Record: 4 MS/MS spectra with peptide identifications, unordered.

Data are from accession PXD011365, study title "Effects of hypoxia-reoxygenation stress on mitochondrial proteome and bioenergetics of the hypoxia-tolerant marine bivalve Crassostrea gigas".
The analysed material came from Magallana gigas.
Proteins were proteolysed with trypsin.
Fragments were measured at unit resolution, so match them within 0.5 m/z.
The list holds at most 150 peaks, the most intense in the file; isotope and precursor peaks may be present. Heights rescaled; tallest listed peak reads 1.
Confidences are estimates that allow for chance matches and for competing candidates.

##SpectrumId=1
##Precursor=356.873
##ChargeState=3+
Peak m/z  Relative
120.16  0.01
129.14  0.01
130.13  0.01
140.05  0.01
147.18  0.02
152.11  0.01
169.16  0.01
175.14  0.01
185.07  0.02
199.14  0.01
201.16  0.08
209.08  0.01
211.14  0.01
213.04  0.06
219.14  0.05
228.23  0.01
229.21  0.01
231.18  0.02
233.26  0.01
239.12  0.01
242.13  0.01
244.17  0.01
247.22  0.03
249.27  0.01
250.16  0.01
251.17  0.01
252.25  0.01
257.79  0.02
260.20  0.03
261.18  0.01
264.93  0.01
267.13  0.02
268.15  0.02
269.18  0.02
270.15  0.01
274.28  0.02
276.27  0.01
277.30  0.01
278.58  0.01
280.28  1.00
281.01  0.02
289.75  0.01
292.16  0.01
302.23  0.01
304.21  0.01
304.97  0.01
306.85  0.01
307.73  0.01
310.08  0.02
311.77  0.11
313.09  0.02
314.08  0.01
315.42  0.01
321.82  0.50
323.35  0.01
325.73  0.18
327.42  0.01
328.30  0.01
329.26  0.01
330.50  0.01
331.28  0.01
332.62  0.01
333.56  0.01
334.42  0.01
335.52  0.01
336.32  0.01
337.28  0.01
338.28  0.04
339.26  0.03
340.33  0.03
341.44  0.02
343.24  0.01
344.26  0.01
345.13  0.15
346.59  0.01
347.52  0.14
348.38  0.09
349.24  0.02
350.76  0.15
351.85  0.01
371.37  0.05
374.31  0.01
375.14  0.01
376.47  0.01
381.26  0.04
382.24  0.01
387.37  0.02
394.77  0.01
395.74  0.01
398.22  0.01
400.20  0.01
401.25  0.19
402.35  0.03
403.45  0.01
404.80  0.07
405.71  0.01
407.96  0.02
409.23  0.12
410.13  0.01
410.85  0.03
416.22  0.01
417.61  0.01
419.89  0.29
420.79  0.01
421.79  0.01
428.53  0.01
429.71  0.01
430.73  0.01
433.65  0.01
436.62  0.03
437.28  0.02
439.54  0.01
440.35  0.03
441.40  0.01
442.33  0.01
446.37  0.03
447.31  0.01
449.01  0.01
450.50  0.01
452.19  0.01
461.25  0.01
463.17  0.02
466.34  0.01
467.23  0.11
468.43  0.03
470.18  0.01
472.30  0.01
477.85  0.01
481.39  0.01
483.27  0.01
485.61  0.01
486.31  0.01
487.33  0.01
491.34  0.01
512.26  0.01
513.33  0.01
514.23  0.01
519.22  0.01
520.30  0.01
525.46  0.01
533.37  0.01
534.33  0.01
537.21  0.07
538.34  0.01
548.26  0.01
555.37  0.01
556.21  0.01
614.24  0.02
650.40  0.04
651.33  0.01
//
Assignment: ETPVKLPER
Confidence in the match: 99%
Competing matches: nothing close
Share of listed intensity explained: 52% | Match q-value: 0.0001
Assigned peaks:
  401.25 y3
  201.16 y3++
  257.79 y4++
  321.82 y5++
  371.37 y6++
  419.89 y7++
  280.28 y7+++
  231.18 b2
  213.04 b2-H2O
  409.23 b4-H2O
  650.40 b6-H2O
  325.73 b6-H2O++
  402.35 y3 13C
  410.13 b4-H2O 13C
  651.33 b6-H2O 13C

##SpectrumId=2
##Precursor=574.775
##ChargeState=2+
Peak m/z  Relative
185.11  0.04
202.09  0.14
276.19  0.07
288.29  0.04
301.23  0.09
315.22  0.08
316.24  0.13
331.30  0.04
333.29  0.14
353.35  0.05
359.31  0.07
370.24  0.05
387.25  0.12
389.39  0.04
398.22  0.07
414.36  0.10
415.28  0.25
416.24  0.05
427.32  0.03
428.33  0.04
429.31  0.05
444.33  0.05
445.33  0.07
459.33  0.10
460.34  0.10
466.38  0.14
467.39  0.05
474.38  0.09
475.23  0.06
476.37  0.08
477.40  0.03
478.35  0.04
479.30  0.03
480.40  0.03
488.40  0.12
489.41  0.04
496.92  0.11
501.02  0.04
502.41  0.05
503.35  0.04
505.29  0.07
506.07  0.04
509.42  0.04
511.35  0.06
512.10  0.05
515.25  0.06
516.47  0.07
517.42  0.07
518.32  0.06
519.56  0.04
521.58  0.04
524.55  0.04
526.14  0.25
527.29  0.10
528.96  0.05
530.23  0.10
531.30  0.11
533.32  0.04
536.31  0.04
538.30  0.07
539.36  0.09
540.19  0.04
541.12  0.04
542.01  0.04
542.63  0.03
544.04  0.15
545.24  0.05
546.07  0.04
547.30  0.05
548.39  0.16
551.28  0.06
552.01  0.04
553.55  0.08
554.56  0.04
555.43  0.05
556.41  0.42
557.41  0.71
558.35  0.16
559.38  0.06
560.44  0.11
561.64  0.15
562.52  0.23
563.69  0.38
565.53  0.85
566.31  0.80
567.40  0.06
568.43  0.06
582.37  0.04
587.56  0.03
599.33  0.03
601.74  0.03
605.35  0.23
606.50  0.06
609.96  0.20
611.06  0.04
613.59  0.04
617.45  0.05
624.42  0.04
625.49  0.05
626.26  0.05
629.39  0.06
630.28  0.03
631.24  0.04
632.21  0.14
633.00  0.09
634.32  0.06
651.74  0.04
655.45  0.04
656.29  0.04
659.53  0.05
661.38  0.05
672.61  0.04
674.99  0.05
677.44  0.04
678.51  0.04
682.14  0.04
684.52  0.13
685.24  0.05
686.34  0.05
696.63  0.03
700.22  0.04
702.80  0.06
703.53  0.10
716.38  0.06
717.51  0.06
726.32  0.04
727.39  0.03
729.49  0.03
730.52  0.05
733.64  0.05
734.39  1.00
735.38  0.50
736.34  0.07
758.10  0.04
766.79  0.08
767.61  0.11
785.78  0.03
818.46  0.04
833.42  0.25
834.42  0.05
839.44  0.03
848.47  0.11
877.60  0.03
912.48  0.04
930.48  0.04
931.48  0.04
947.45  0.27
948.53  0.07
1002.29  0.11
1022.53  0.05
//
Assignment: SNNVESEIEK
Confidence in the match: 99%
Competing matches: nothing close
Share of listed intensity explained: 31% | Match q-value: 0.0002
Assigned peaks:
  276.19 y2
  518.32 y4
  605.35 y5
  734.39 y6
  833.42 y7
  947.45 y8
  474.38 y8++
  531.30 y9++
  202.09 b2
  316.24 b3
  415.28 b4
  631.24 b6
  716.38 y6-H2O
  930.48 y8-NH3
  185.11 b2-NH3
  398.22 b4-NH3
  387.25 a4
  565.53 parent-H2O++
  416.24 b4 13C
  606.50 y5 13C
  735.38 y6 13C
  834.42 y7 13C
  948.53 y8 13C

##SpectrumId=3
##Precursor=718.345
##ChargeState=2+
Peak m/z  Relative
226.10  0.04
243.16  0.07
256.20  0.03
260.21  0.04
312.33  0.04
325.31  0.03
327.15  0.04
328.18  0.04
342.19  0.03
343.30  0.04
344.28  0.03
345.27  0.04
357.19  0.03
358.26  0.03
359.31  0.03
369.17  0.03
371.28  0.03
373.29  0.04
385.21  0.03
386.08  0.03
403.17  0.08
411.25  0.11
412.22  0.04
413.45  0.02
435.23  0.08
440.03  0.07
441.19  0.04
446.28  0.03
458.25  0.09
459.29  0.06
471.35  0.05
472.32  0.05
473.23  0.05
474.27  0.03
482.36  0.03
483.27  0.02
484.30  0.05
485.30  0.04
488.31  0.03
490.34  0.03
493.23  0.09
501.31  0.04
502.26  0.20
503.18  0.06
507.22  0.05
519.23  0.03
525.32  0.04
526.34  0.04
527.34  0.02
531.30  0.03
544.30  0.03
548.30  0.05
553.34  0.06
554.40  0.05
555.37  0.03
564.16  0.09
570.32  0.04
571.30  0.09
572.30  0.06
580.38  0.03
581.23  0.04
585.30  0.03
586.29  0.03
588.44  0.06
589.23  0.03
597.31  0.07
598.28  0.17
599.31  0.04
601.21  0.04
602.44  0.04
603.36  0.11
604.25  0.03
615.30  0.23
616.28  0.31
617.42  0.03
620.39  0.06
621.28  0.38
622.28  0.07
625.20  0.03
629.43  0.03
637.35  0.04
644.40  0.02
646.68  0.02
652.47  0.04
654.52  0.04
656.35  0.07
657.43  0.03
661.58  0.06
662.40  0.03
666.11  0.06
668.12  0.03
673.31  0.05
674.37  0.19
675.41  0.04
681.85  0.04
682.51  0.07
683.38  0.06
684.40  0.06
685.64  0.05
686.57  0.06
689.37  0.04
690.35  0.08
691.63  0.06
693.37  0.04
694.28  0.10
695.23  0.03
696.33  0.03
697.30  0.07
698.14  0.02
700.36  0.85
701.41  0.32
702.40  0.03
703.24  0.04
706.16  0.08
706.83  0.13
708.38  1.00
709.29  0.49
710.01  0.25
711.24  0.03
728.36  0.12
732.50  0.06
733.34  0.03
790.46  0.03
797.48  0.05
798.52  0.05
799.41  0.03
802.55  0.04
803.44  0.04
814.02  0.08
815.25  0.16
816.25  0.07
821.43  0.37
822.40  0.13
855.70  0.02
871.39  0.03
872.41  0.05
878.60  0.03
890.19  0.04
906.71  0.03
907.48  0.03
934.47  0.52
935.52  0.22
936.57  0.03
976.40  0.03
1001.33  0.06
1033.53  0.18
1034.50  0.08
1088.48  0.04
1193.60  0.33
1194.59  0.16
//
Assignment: NQC[Carbamidomethyl]VLISGESGSGK
Confidence in the match: 99%
Competing matches: nothing close
Share of listed intensity explained: 47% | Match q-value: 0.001
Assigned peaks:
  435.23 y5
  564.16 y6
  621.28 y7
  708.38 y8
  821.43 y9
  411.25 y9++
  934.47 y10
  1033.53 y11
  1193.60 y12
  243.16 b2
  403.17 b3
  502.26 b4
  615.30 b5
  728.36 b6
  872.41 b8
  1088.48 b10
  603.36 y7-H2O
  690.35 y8-H2O
  226.10 b2-NH3
  385.21 b3-H2O
  598.28 b5-NH3
  700.36 a6
  503.18 b4 13C
  599.31 b5-NH3 13C
  622.28 y7 13C
  822.40 y9 13C
  935.52 y10 13C
  1034.50 y11 13C
  1194.59 y12 13C

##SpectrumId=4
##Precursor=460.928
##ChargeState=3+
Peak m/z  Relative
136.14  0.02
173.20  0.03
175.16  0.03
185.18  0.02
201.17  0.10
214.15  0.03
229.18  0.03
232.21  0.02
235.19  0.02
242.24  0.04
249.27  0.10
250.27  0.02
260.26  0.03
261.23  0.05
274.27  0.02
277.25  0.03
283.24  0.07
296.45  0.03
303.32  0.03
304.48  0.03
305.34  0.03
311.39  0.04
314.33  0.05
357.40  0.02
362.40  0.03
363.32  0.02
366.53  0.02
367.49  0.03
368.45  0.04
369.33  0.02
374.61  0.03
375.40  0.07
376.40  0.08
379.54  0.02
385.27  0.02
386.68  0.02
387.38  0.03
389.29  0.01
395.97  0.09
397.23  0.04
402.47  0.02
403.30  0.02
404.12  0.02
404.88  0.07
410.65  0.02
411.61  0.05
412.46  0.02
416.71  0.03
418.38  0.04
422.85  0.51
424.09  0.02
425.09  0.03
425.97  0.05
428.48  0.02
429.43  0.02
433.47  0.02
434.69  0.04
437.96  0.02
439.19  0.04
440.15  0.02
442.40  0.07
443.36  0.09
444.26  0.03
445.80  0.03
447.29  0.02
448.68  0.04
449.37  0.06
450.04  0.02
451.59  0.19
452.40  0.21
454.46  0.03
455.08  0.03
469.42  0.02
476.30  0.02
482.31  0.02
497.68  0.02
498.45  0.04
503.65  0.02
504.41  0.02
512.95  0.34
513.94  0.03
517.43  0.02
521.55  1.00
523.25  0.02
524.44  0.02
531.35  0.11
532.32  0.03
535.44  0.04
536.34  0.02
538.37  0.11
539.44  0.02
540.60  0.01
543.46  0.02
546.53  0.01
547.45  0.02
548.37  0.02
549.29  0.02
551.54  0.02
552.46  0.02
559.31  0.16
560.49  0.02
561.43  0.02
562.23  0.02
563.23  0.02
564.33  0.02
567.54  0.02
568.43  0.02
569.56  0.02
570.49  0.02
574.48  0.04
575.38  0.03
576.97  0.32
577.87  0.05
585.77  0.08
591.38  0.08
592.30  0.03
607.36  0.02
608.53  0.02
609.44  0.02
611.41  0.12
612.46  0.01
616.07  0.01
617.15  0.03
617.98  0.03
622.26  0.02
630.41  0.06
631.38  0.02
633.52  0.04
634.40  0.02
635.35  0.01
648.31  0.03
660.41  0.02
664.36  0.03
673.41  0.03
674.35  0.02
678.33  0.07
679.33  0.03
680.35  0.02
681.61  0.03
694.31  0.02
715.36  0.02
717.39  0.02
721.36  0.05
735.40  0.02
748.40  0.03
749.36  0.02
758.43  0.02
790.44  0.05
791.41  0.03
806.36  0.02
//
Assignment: DLKPHC[Carbamidomethyl]VLLASK
Confidence in the match: 99%
Competing matches: nothing close
Share of listed intensity explained: 25% | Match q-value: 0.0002
Assigned peaks:
  531.35 y5
  630.41 y6
  790.44 y7
  395.97 y7++
  512.95 y9++
  576.97 y10++
  422.85 y11+++
  229.18 b2
  591.38 b5
  201.17 a2
  532.32 y5 13C
  592.30 b5 13C
  631.38 y6 13C
  791.41 y7 13C